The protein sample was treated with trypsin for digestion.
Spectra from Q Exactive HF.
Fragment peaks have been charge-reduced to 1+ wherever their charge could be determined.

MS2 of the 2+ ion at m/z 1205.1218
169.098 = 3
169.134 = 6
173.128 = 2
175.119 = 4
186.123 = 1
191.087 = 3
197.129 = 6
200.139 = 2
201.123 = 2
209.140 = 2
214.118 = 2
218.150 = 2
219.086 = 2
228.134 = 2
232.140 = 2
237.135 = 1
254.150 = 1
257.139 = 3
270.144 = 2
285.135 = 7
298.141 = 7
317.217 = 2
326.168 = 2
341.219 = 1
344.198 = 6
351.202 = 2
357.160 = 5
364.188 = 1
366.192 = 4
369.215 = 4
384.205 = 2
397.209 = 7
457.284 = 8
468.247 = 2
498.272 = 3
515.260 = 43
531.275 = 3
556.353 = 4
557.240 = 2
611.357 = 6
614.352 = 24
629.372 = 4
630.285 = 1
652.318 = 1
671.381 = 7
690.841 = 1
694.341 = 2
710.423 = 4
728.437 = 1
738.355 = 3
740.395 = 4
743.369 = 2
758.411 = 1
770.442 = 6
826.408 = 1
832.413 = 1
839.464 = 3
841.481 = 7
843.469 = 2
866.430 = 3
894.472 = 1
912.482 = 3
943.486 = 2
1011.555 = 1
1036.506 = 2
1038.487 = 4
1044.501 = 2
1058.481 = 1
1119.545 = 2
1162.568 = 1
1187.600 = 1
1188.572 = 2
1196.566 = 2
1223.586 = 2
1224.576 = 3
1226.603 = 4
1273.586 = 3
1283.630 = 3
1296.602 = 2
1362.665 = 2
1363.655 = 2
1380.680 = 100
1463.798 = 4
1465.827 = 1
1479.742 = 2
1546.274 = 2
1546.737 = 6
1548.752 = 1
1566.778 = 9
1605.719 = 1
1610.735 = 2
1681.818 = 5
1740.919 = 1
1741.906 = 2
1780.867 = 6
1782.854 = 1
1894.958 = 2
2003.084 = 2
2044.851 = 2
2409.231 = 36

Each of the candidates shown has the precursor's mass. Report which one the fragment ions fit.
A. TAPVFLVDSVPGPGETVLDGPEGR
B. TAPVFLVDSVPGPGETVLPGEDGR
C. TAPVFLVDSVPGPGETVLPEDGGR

A (TAPVFLVDSVPGPGETVLDGPEGR). Match counts for b and y ions: 20 for A, 18 for B and 18 for C.

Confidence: near certain
Annotation:
internal-AP 169.098
internal-PV-CO 169.134
internal-TV-CO 173.128
y1+ 175.119
internal-PV 197.129
internal-TV 201.123
y2+ 232.140
internal-VPG 254.150
b3+ 270.144
a4+ 341.219
internal-PVF 344.198
b4-H2O+ 351.202
b4+ 369.215
internal-PVFL 457.284
b5-H2O+ 498.272
y5+ 515.260
internal-PVFLV 556.353
b6-H2O+ 611.357
b6+ 629.372
y6+ 630.285
internal-PVFLVD 671.381
y14++ 690.841
b7-H2O+ 710.423
b7+ 728.437
y7+ 743.369
y17-H2O++ 832.413
b8+ 843.469
b9-H2O+ 912.482
y9+ 943.486
b10-H2O+ 1011.555
y12+ 1226.603
y13+ 1283.630
y14-H2O+ 1362.665
y14-NH3+ 1363.655
y14+ 1380.680
y15+ 1479.742
y16-H2O+ 1548.752
y16+ 1566.778
y17+ 1681.818
y18+ 1780.867
b19+ 1894.958
precursor+ 2409.231